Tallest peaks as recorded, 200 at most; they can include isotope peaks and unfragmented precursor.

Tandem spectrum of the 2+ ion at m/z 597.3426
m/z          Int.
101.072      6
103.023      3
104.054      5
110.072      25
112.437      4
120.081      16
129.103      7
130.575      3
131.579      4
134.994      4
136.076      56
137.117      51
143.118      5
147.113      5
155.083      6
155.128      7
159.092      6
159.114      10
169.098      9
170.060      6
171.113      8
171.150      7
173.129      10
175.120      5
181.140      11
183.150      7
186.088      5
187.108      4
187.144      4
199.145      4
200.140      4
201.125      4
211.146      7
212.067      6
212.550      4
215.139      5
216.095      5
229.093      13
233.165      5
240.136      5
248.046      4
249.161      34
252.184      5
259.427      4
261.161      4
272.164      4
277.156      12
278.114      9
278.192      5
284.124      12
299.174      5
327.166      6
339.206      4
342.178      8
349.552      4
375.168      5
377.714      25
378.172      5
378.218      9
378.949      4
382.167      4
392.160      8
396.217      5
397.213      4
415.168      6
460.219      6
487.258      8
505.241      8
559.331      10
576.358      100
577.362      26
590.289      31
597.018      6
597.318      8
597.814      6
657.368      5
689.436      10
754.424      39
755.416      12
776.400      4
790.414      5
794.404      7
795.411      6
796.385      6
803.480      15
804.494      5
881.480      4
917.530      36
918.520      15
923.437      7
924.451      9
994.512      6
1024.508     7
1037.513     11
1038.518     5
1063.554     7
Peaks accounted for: 181.140 (y1), 576.358 (y5), 689.436 (y6), 803.480 (y7), 917.530 (y8), 277.156 (b2), 505.241 (b4), 559.331 (y5-NH3), 249.161 (a2), 299.174 (int ANL), 342.178 (int NNI), 392.160 (int YNN), 136.076 (imm. Y), 577.362 (y5+i)
Leading candidate: IYNNIPANLR(+6.02)
Chance of being right: 99%
PTMs: a heavy SILAC label on R10
Molecular formula: C47[13C]6H86N16O15
Monoisotopic mass: 1192.6660 Da
Mass error: +3.9 ppm
Intensity explained: 34%
Backbone bonds with an ion: 5 of 9
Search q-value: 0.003
Protein match: ATP-dependent clpX-like chaperone, mitochondrial (CLPX, O76031)
Residues: 201-210
Order taken from the database: I1-Y2, P6-L9

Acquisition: The sample is from Homo sapiens. The sample: strain: SNU-16; material: cells; health: stomach cancer; fraction: fraction 6. Proteolytic enzyme: trypsin. The fragmentation method was HCD, and the measurements were made on Q Exactive.